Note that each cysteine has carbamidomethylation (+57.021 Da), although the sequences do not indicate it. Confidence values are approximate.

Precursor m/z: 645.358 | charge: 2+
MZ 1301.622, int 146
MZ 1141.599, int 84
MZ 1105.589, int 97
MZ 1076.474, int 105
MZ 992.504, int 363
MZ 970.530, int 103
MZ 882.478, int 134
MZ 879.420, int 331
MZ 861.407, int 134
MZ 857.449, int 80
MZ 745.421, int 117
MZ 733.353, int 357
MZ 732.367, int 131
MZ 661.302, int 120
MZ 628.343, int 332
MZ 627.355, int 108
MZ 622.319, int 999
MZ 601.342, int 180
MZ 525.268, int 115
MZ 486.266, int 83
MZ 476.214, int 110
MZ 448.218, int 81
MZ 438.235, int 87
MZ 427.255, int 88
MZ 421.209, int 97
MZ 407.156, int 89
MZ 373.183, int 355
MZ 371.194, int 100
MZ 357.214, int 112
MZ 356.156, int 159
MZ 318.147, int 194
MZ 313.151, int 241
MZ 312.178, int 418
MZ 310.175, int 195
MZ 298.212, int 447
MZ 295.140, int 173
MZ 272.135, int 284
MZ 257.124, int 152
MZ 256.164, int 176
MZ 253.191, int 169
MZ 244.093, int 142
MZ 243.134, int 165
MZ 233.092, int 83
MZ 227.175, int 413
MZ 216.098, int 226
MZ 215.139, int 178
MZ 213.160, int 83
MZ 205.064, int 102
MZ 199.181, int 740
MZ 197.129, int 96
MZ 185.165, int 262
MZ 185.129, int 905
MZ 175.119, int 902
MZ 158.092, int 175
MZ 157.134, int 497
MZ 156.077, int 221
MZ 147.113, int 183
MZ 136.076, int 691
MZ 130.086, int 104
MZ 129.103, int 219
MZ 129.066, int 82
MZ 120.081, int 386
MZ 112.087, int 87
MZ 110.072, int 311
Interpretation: LAILEQPSQYK (confidence 99%)
Calculated monoisotopic mass: 1288.7027 Da
Share of listed intensity explained: 44%
Cleavage: one end was not made by the enzyme
Ions assigned: 147.113: y1, 310.175: y2, 438.235: y3, 525.268: y4, 622.319: y5, 879.420: y7, 992.504: y8, 1105.589: y9, 185.129: b2, 298.212: b3, 129.103: y1-H2O, 130.086: y1-NH3, 421.209: y3-NH3, 732.367: y6-H2O, 733.353: y6-NH3, 861.407: y7-H2O, 157.134: a2, 295.140: int(QPS-H2O), 313.151: int(QPS), 371.194: int(LEQ), 427.255: int(AILE), 476.214: int(PSQY), 136.076: Imm-Y

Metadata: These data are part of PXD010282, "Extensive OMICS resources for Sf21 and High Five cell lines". The study's record names Spodoptera frugiperda and Trichoplusia ni. Experimental condition: strain: Sf21; material: cells; extract: tryptic peptides, high pH reversed-phase prefractionated; method: MaxQuant Andromeda peak list, HCD FTMS. Cleaved with trypsin. The peak lists were processed by MaxQuant, which moves fragments of known charge to their 1+ m/z.